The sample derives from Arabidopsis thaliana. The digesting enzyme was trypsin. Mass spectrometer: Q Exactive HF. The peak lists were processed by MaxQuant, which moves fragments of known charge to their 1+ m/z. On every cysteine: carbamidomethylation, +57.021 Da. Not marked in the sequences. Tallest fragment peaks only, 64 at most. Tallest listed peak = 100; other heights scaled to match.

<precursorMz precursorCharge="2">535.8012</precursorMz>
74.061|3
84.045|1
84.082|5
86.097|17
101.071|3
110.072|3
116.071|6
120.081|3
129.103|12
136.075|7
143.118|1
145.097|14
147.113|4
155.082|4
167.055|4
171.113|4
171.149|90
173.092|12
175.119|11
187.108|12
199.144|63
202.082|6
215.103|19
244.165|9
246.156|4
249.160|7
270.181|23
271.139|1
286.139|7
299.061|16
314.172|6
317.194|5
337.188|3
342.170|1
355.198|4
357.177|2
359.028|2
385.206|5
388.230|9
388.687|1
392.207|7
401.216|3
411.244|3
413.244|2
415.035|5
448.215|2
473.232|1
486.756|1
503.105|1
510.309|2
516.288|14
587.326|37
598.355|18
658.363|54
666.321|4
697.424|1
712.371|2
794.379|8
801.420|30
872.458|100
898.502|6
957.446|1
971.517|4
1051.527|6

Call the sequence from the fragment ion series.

The precursor m/z of 535.8012 at charge 2+ translates to a neutral mass of 1069.588 Da.

y series from the C-terminal end, starting value H2O + H+ (19.018):
y1 175.119: +156.101 = R
y2 246.156: +71.037 = A
y3 317.194: +71.038 = A
y4 388.230: +71.036 = A
y5 516.288: +128.058 = Q
y6 587.326: +71.038 = A
y7 658.363: +71.037 = A
y8 801.420: +143.057 = E(+14.02)
y9 872.458: +71.038 = A
y10 971.517: +99.059 = V
From: last y ion; to: whole peptide (MH+); difference: 99.08 = V

b ions in order from the N-terminus, measured from a proton (1.007):
b2 199.144: +198.137 = perhaps V + V
b3 270.181: +71.037 = A

Peptide matched to the spectrum: VVAE(+14.02)AAQAAAR, computed mass 1069.588 Da.

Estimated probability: 0.90
Interpreted peaks:
175.119,y1
246.156,y2
317.194,y3
388.230,y4
516.288,y5
587.326,y6
658.363,y7
801.420,y8
401.216,y8^2+
872.458,y9
971.517,y10
199.144,b2
270.181,b3
392.207,y8-H2O^2+
171.149,a2
143.118,internal VA-CO
171.113,internal VA
187.108,internal AE(+14.02)-CO
215.103,internal AE(+14.02)
271.139,internal AAQ
286.139,internal AE(+14.02)A
314.172,internal VAE(+14.02)
357.177,internal AE(+14.02)AA
385.206,internal VAE(+14.02)A
84.045,imm Q-NH3
101.071,imm Q